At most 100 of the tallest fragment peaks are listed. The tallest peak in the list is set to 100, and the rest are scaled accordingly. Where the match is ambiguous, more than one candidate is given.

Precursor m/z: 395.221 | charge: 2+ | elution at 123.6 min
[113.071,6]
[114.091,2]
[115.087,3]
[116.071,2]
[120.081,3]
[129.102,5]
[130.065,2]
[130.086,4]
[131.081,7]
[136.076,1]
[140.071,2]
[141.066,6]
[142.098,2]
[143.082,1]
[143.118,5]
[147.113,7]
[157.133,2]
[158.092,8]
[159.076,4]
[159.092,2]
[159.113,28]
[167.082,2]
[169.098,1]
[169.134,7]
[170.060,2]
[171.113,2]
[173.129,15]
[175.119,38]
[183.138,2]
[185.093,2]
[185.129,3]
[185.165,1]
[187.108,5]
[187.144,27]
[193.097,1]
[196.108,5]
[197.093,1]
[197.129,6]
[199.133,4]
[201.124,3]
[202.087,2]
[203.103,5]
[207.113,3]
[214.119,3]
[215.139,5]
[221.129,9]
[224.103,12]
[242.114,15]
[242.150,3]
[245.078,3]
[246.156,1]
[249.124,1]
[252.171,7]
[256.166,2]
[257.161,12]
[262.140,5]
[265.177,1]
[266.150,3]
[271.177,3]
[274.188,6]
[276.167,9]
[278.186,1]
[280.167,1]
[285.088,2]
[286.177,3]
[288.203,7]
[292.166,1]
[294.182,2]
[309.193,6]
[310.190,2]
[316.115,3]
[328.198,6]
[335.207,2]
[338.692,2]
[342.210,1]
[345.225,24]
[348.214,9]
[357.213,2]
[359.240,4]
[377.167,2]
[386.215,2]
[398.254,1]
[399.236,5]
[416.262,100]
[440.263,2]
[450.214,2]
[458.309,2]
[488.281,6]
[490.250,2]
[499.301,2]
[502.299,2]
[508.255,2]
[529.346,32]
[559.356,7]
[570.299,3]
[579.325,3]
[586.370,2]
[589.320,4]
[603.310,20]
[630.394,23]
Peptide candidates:
1) TVVLDDK, 0.90
Mods: none
Molecular formula: C34H60N8O13
Calculated monoisotopic mass: 788.4280 Da
Bonds covered: 5 of 6
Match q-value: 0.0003
Species: Mycobacterium tuberculosis
Peak annotations:
mz,ion
173.13,a2
147.11,y1
262.14,y2
129.10,y1-H2O
130.09,y1-NH3
589.32,y5
201.12,b2
377.17,y3
386.22,prec-H2O^2+
490.25,y4

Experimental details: Sample species: Mycobacterium tuberculosis H37Rv. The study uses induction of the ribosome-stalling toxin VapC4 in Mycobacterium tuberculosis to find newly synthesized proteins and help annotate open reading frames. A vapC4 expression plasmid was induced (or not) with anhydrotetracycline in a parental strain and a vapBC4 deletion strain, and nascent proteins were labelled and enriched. The enzyme used for digestion was trypsin. MS used: Orbitrap Eclipse.